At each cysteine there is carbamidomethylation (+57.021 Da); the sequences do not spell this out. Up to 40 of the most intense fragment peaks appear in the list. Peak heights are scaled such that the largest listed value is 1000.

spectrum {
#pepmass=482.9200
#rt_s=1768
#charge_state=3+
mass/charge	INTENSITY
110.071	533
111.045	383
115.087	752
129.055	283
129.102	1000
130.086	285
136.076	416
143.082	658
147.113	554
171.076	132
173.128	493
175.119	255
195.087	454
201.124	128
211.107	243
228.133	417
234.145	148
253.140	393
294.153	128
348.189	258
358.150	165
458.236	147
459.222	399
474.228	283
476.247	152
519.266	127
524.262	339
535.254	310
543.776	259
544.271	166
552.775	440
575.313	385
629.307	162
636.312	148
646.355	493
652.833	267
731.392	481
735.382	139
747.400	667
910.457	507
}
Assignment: AATVGHYTAVQNSK [90%]
Formula: C62H99N19O21 | Matched intensity: 75% | Cleavages seen: 11 of 13
What each peak is:
110.071 → immonium H
115.087 → a2
129.102 → y1-H2O
130.086 → y1-NH3
136.076 → immonium Y
143.082 → b2
147.113 → y1
173.128 → int. TV-CO
195.087 → int. GH
201.124 → int. TV
228.133 → int. VQ
234.145 → y2
348.189 → y3
358.150 → int. GHY
458.236 → y4-H2O
459.222 → y4-NH3
476.247 → y4
519.266 → b6-H2O
524.262 → y9(2+)
543.776 → y10-H2O(2+)
552.775 → y10(2+)
575.313 → y5
646.355 → y6
652.833 → y12(2+)
747.400 → y7
910.457 → y8

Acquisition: Sample source (organism): Homo sapiens. The fragments were produced by HCD.